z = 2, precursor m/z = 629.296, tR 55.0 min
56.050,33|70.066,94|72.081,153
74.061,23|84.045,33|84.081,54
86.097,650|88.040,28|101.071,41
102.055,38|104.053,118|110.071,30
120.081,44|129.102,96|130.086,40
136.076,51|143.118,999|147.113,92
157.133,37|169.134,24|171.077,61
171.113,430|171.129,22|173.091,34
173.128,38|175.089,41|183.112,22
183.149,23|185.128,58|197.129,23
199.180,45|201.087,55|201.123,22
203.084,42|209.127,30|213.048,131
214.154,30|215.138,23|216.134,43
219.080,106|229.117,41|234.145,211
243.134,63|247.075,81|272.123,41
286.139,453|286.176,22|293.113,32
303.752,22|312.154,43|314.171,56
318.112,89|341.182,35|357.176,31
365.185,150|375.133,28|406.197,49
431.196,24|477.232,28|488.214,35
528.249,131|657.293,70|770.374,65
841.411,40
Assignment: GLDMALEYMSK [very strong, 99%]
Modified residues: none; Calculated mass: 1256.5781 Da; Backbone bonds with an ion: 9 of 10; Source protein: Diadenylate cyclase (dacA, A0A3F3H005); Protein's organism: Fructobacillus tropaeoli; Residues whose order the peaks leave open: G1-L2
Peak assignments: 147.113 [y1] | 234.145 [y2] | 365.185 [y3] | 528.249 [y4] | 657.293 [y5] | 770.374 [y6] | 841.411 [y7] | 171.113 [b2] | 286.139 [b3] | 488.214 [b5] | 129.102 [y1-H2O] | 130.086 [y1-NH3] | 216.134 [y2-H2O] | 143.118 [a2] | 157.133 [internal AL-CO] | 175.089 [internal MA-CO] | 185.128 [internal AL] | 201.123 [internal LD-CO] | 203.084 [internal MA] | 215.138 [internal LE-CO] | 219.080 [internal MS] | 229.117 [internal LD] | 243.134 [internal LE] | 247.075 [internal DM] | 293.113 [internal EY] | 314.171 [internal ALE] | 318.112 [internal DMA] | 406.197 [internal LEY] | 431.196 [internal LDMA] | 477.232 [internal ALEY] | 84.045 [Imm-E-H2O] | 84.081 [Imm-K-NH3] | 86.097 [Imm-L/I] | 88.040 [Imm-D] | 102.055 [Imm-E] | 104.053 [Imm-M] | 136.076 [Imm-Y]

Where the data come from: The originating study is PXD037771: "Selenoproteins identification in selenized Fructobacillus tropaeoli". The sample was obtained from Fructobacillus tropaeoli. Conditions of this sample: strain: CRL 2034; material: cell-free extract; medium: MRSf; time: 24 h growth; extract: size-exclusion chromatography selenium peak fraction, trypsin digest. Peptides were generated by digestion with trypsin. Instrument: Q Exactive HF; fragmentation: HCD.